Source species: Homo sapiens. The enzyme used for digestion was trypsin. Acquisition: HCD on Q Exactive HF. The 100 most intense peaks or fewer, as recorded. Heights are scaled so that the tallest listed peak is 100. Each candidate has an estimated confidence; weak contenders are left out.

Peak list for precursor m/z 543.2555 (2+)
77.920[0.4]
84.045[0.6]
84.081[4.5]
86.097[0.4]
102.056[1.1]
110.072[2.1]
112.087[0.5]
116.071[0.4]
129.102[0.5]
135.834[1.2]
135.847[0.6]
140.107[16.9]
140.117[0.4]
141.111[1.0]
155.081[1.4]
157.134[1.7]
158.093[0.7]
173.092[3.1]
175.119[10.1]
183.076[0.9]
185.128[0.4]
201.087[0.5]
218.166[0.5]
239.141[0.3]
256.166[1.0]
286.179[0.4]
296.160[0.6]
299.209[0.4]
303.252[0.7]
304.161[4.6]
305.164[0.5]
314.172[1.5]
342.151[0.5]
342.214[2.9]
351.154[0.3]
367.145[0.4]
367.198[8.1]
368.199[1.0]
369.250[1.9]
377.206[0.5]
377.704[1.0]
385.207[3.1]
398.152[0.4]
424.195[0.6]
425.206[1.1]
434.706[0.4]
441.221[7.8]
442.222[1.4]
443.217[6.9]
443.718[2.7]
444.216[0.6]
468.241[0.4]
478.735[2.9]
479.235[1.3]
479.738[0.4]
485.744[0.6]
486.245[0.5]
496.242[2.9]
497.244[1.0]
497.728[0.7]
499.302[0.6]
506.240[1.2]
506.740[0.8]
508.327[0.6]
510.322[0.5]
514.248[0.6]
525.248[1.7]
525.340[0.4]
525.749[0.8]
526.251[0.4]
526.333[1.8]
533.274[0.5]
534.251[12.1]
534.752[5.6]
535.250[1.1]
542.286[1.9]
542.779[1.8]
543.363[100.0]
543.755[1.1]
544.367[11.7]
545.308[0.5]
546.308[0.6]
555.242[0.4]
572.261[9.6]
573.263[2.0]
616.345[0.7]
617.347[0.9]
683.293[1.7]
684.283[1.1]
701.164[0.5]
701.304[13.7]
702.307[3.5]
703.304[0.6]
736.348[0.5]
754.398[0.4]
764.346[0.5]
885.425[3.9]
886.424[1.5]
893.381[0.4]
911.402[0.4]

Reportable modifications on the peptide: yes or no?
Yes. The peptide carries the following: propionylation on K3.

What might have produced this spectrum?
EAK[Propionyl]EMHER
Assignment confidence: 90%

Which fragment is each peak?
175.119: y1 | 304.161: y2 | 441.221: y3 | 572.261: y4 | 701.304: y5 | 351.154: y5++ | 885.425: y6 | 443.217: y6++ | 478.735: y7++ | 201.087: b2 | 385.207: b3 | 514.248: b4 | 158.093: y1-NH3 | 424.195: y3-NH3 | 683.293: y5-H2O | 684.283: y5-NH3 | 342.151: y5-H2O++ | 434.706: y6-NH3++ | 183.076: b2-H2O | 367.198: b3-H2O | 496.242: b4-H2O | 764.346: b6-H2O | 893.381: b7-H2O | 102.056: a1 | 173.092: a2 | 534.251: p-H2O++ | 256.166: internal AK[Propionyl] | 286.179: internal K[Propionyl]E-CO | 296.160: internal K[Propionyl]E-H2O | 314.172: internal K[Propionyl]E | 398.152: internal EMH | 84.045: imm. E-H2O | 110.072: imm. H | 112.087: imm. R-NH3 | 305.164: y2 isotope | 368.199: b3-H2O isotope | 442.222: y3 isotope | 443.718: y6++ isotope | 444.216: y6++ 2nd isotope | 479.235: y7++ isotope | 479.738: y7++ 2nd isotope | 497.244: b4-H2O isotope | 534.752: p-H2O++ isotope | 535.250: p-H2O++ 2nd isotope | 573.263: y4 isotope | 702.307: y5 isotope | 886.424: y6 isotope

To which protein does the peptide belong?
DnaJ homolog subfamily C member 8 (DNAJC8, O75937), residues 181 to 188.

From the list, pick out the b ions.
b2, b3 and b4.

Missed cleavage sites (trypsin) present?
Zero missed sites.